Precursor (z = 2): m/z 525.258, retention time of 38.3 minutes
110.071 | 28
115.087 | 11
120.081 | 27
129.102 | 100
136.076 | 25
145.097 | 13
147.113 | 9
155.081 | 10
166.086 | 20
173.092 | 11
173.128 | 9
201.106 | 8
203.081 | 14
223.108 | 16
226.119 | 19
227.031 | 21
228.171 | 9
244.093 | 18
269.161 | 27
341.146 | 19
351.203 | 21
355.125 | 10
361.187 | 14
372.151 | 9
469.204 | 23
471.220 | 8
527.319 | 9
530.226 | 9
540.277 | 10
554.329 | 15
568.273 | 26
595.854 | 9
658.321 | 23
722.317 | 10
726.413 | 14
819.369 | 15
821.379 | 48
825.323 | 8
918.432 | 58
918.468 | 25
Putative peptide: MPQDQVKGF, probability 0.99
Modified residues: none; Formula: C46H72N12O14S; Theoretical neutral mass: 1048.5012 Da; Matched intensity: 15%; Bond coverage: 4 of 8; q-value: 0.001; From protein: Microtubule organization protein AKNA (AKNA, Q7Z591); Species: Homo sapiens; Order not fixed by the main ion series: P2-V6
Peak assignments:
immonium F: 120.081
y1: 166.086
a2: 201.106
y2: 223.108
y3: 351.203
y8: 918.468

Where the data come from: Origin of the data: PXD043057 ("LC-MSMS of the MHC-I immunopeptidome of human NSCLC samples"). Taxon: Homo sapiens. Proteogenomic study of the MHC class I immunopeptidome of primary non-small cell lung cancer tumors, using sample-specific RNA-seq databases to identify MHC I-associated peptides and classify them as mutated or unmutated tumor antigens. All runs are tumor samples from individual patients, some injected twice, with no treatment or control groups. The sample: material: lung tumor tissue; clinical group: non-small cell lung carcinoma; extract: MHC class I immunoprecipitation (W6/32), eluted peptides. These peptides were analyzed without prior protease digestion. Run on orbitrap.